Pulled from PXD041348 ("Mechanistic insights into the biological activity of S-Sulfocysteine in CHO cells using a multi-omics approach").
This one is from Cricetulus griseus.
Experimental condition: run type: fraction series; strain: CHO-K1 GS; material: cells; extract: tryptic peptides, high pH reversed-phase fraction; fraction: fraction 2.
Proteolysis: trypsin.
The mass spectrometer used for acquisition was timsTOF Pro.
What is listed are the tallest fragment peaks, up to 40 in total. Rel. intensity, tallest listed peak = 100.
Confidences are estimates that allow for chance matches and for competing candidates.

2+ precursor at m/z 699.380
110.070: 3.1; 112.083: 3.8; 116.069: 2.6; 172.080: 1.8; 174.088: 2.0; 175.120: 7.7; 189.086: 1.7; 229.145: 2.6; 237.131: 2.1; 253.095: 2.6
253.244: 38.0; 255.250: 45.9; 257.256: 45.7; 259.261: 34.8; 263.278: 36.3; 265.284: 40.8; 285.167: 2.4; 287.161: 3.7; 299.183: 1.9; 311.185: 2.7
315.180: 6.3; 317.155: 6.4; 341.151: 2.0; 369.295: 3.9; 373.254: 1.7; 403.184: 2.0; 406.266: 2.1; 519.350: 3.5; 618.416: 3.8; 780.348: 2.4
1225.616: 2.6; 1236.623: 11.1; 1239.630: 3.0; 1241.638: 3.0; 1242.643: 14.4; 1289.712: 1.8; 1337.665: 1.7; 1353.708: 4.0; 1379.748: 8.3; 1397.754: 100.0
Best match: (+304.21)-TLVSNTSESR 90%
Modified residues: a TMTpro tag on the N-terminus | Calculated mass: 1396.7483 Da | Explained intensity: 4% | Bond coverage: 4 of 9 | Source protein: tRNA (guanine(6)-N(2))-methyltransferase THUMP3 (Thumpd3, A0A8C2QP91) | Position in protein: 174-183 | Species: Cricetulus griseus | Measured neutral mass: 1396.745 Da
Ion assignments:
y1: 175.120
b1: 406.266
b2: 519.350
b3: 618.416
y7: 780.348